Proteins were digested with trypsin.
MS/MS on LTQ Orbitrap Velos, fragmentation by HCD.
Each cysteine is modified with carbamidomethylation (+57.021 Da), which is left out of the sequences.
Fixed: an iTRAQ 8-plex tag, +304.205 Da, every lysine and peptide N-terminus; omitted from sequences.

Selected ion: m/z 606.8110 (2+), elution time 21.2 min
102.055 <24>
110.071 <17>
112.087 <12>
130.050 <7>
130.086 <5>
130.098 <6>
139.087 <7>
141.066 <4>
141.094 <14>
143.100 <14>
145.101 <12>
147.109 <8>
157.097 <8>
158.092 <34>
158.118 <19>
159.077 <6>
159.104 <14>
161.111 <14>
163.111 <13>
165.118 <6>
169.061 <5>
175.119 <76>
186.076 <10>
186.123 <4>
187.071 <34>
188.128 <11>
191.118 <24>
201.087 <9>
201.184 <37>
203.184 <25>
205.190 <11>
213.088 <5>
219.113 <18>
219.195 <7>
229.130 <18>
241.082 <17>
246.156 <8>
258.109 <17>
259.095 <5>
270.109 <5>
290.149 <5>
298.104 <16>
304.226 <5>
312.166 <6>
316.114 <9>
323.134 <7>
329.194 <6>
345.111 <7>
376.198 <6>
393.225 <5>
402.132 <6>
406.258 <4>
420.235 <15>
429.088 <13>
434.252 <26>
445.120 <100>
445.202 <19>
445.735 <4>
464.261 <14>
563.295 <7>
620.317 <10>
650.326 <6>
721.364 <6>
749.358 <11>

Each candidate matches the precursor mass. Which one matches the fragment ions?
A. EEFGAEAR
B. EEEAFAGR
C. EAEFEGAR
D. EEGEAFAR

EEGEAFAR, choice D. Matching the b and y ions to the spectrum gives 5 for A, 4 for B, 4 for C and 9 for D.

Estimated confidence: 99%
Matched peaks: imm. E = 102.055 | imm. R-NH3 = 112.087 | y1-NH3 = 158.092 | y1 = 175.119 | y2-NH3 = 229.130 | y2 = 246.156 | internal GEA = 258.109 | internal AFA = 290.149 | internal EGE-H2O = 298.104 | internal EGE = 316.114 | y3-NH3 = 376.198 | y3 = 393.225 | a1 = 406.258 | b1 = 434.252 | y4 = 464.261 | b2 = 563.295 | b3 = 620.317 | y6 = 650.326 | a4 = 721.364 | b4 = 749.358